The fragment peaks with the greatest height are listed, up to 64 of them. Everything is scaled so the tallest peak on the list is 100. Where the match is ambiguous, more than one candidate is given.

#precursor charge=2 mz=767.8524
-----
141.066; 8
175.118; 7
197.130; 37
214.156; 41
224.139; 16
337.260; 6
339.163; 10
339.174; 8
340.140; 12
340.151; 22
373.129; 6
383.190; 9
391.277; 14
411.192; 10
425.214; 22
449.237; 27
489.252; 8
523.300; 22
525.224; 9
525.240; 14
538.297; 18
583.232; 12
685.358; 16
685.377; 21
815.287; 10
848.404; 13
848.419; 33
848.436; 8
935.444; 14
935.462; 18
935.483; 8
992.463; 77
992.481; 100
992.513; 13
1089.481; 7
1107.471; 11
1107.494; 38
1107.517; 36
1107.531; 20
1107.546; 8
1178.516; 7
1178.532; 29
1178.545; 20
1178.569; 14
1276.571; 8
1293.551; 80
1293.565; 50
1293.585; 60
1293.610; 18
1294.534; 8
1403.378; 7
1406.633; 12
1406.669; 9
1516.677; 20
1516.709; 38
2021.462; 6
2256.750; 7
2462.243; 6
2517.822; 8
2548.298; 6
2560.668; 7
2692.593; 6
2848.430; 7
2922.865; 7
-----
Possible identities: {"QLDADGSYFLYSR": "secure"}
Elemental formula: C69H99N17O23; Theoretical neutral mass: 1533.7100 Da; Precursor mass error: -12.8 ppm; Measured neutral mass: 1533.690 Da; Specificity: one end was not made by the enzyme
Peak annotations: y8 = 992.481, y11 = 1293.565, a2 = 214.156, y9 = 1107.517, b3-NH3 = 340.151, y3 = 425.214, y10 = 1178.545, y7 = 935.462, y4 = 538.297, y5 = 685.358, b2-H2O = 224.139, b6-NH3 = 583.232, b4-NH3 = 411.192, b3-H2O = 339.163, y12 = 1406.669, b5-H2O = 525.224, y6 = 848.436, y11-NH3 = 1276.571, y9-H2O = 1089.481, y1 = 175.118

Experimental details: The proteins underwent trypsin digestion. MS/MS acquired on TripleTOF 6600.